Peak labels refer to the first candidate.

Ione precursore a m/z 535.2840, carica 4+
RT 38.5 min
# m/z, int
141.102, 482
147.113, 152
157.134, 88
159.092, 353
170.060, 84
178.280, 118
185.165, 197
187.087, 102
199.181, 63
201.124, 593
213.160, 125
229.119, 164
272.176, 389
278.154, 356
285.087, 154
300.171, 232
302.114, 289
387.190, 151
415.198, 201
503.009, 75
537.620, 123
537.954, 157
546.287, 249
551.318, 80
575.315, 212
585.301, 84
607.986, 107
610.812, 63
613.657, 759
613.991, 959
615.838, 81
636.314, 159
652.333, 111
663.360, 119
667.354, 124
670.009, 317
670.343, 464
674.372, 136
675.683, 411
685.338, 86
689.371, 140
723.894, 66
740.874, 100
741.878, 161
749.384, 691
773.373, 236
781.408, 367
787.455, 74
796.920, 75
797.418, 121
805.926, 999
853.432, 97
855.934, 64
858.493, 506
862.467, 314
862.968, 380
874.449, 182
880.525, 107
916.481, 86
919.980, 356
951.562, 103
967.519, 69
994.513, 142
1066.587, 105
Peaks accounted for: y1 +K (147.113) | y2 +M (278.154) | y5 +SRD (636.314) | y6 +H (773.373) | y6^2 (387.190) | y11^2 (663.360) | y13^2 +GD (749.384) | y14^2 +L (805.926) | y14^3 (537.620) | y15^2 +I (862.467) | y15^3 (575.315) | y16^2 +D (919.980) | y16^3 (613.657) | y17^3 +W (675.683) | b2 +IW (300.171) | b3 +D (415.198) | y8-H2O (967.519) | y13-NH3^2 (740.874) | y14-H2O^2 (796.920) | y14-NH3^2 (797.418) | b12-H2O^2 (674.372) | a2 (272.176) | int. LV-CO (185.165) | int. SL (201.124) | int. LV (213.160) | int. DI (229.119) | int. WD (302.114) | Imm-W (159.092) | y14^3 isotope (537.954) | y16^3 isotope (613.991) | y15^2 isotope (862.968)
Candidate: IWDILGDRPSLVHSRDMK
Match confidence: 99%
Formula: C94H152N28O27S
Precursor error: -1.6 ppm
Explained intensity: 65%
Bond coverage: 10 of 17
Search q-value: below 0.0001
Taxon: Homo sapiens
Neutral mass: 2137.107 Da
Residues whose order the peaks leave open: G6-D7, R8-V12, S14-D16

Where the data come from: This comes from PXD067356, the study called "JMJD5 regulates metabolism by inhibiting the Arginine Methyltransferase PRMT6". Species in the dataset: Homo sapiens and Mus musculus. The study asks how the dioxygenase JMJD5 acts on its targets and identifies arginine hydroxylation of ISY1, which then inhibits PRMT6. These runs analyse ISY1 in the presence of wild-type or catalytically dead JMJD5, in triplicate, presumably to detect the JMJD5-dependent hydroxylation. Experimental condition: genotype: JMJD5 catalytically dead mutant. Cleaved with trypsin. Fragmentation by HCD; spectra measured on Orbitrap Fusion Lumos.